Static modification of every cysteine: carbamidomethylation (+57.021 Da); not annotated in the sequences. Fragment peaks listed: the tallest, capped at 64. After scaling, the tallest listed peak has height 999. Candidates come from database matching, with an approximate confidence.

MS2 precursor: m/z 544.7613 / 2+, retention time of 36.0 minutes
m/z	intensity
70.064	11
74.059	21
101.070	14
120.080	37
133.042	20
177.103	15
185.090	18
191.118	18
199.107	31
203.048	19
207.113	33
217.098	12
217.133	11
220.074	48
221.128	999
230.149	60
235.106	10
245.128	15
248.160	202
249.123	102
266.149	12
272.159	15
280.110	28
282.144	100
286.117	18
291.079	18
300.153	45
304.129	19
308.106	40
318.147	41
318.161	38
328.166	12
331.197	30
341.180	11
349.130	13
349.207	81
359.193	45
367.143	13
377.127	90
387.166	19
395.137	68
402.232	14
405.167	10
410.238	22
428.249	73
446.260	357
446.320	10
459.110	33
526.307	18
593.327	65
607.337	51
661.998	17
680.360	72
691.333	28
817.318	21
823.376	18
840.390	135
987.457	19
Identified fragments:
m/z 70.064: imm P
m/z 74.059: a1
m/z 120.080: imm F
m/z 133.042: imm C(cam)
m/z 199.107: int PT
m/z 207.113: int SF-CO
m/z 217.098: int SF-H2O
m/z 217.133: int FP-CO
m/z 221.128: a2
m/z 230.149: y2-H2O
m/z 235.106: int SF
m/z 245.128: int FP
m/z 248.160: y2
m/z 249.123: b2
m/z 280.110: int FC-CO
m/z 282.144: int PTT-H2O
m/z 300.153: int PTT
m/z 308.106: int FC
m/z 331.197: y3-H2O
m/z 349.207: y3
m/z 377.127: int FCS-H2O
m/z 395.137: int FCS
m/z 428.249: y4-H2O
m/z 446.260: y4
m/z 593.327: y5
m/z 680.360: y6
m/z 840.390: y7
m/z 987.457: y8
Top hit: TFCSFPTTK, 0.99
Elemental formula: C49H73N11O15S; Monoisotopic mass: 1087.5008 Da; Bond coverage: 7 of 8; Measured neutral mass: 1087.508 Da; Order taken from the database: T8-K9

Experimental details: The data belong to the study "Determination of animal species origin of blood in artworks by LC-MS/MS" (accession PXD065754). Sample details: extract: tryptic peptide digest. Digested with trypsin. Tandem mass spectra were obtained on timsTOF HT.